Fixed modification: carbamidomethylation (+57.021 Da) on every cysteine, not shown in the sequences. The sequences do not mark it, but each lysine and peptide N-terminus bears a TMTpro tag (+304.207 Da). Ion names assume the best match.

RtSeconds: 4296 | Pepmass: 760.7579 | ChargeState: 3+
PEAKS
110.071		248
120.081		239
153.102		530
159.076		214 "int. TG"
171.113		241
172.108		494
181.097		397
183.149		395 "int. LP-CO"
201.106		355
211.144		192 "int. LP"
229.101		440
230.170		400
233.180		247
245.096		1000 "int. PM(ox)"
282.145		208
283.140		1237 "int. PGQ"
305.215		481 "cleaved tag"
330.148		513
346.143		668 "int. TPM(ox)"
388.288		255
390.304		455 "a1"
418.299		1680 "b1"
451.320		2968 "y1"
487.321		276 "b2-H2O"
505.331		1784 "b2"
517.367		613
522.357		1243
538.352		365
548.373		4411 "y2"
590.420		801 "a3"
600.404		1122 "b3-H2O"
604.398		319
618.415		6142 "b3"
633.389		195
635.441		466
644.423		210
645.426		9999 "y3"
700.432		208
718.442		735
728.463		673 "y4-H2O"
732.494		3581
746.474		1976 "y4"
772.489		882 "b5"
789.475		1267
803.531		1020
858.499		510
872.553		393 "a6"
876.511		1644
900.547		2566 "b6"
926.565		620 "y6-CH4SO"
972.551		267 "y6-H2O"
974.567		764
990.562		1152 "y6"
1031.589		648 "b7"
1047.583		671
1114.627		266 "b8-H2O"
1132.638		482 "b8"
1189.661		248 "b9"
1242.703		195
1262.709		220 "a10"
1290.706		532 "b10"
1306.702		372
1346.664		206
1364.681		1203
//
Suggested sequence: ISLPGQMTGTPM(ox)TPPK
Probability correct: 0.98
Lower-ranked matches: none found
Modified residues: oxidation on M12
Elemental formula: C88[13C]14H172N20[15N]4O29S2
Calculated mass: 2279.2515 Da
Mass error: +0.2 ppm
Matched intensity: 69%
Protein match: Golgi reassembly stacking protein 2 (Gorasp2, A0A8I6A616)
Location: 213-228
Residues whose order the peaks leave open: P4-G5, P11-M12

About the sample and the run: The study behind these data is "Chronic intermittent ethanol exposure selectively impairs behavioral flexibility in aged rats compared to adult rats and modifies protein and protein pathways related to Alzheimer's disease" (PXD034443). organism=Rattus norvegicus. Sample conditions: material: hippocampus; time: aged (70 weeks old at start); tmt mix: ethanol gavage and water gavage rats; fraction: 15. Enzyme used for proteolysis: trypsin. Instrument = Q Exactive HF.